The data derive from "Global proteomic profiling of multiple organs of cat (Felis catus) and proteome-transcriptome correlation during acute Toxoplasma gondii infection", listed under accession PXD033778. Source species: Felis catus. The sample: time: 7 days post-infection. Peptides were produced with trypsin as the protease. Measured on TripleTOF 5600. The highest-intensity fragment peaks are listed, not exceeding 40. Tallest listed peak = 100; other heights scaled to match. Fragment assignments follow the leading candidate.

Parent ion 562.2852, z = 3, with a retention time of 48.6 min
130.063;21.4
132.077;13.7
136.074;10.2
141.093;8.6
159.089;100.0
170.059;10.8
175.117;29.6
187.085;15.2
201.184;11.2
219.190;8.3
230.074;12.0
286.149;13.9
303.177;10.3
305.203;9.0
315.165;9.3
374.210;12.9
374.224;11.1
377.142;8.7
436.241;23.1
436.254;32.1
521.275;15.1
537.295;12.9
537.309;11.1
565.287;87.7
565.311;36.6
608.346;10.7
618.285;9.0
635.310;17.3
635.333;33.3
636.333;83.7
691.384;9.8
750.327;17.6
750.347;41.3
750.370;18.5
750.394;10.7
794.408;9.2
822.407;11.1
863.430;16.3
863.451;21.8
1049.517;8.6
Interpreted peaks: 175.117 [y1] | 303.177 [y2] | 374.210 [y3] | 521.275 [y4] | 635.333 [y5] | 750.347 [y6] | 863.430 [y7] | 1049.517 [y8] | 436.254 [b1] | 565.287 [b2] | 636.333 [b3] | 822.407 [b4] | 286.149 [y2-NH3] | 618.285 [y5-NH3] | 537.295 [a2] | 608.346 [a3] | 794.408 [a4] | 230.074 [int DN] | 377.142 [int DNF] | 159.089 [immonium W]
Plausible peptides:
#1 (+304.21)-MEAWLDNFAQR 99%
Modified residues: an iTRAQ 8-plex tag on the N-terminus; Mass error: -0.5 ppm; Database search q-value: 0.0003; Protein: Dystrophin (DMD, A0ABI7Z5W7); Position in protein: 639-649; Observed mass: 1683.834 Da